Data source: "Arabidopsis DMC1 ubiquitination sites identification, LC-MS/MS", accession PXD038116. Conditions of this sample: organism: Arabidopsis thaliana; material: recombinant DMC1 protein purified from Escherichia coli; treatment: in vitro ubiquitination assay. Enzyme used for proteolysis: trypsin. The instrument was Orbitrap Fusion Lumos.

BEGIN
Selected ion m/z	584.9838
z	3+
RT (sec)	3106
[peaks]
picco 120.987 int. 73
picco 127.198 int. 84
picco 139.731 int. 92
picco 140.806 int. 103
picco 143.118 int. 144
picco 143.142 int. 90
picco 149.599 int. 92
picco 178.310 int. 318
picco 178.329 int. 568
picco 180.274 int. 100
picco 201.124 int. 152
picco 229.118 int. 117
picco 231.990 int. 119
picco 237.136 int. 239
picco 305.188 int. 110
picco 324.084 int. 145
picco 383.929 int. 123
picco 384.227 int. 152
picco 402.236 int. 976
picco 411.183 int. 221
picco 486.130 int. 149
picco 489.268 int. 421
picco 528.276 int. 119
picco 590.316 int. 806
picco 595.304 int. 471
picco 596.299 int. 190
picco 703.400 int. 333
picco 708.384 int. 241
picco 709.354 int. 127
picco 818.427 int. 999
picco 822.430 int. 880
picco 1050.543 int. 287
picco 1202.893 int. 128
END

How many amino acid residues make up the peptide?
17 residues long.

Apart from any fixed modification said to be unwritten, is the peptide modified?
Yes, it bears propionamide on C3.

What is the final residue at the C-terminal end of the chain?
K (lysine).

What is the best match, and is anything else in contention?
VHC(+71.04)LALGGIDLTSPTGK
Match confidence: firm

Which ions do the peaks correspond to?
201.124 (ID-CO internal), 229.118 (ID internal), 237.136 (b2), 384.227 (y4-H2O), 402.236 (y4), 411.183 (b3), 489.268 (y5), 590.316 (y6), 595.304 (b5), 703.400 (y7), 708.384 (b6), 818.427 (y8), 822.430 (b8), 1050.543 (b10)

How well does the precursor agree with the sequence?
m/z (calc) = 584.9819; error = +3.2 ppm.

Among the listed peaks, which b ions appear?
b2, b3, b5, b6, b8 and b10.

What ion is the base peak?
m/z 818.427, ion y8, the last 8 residues (DLTSPTGK), charge 1+.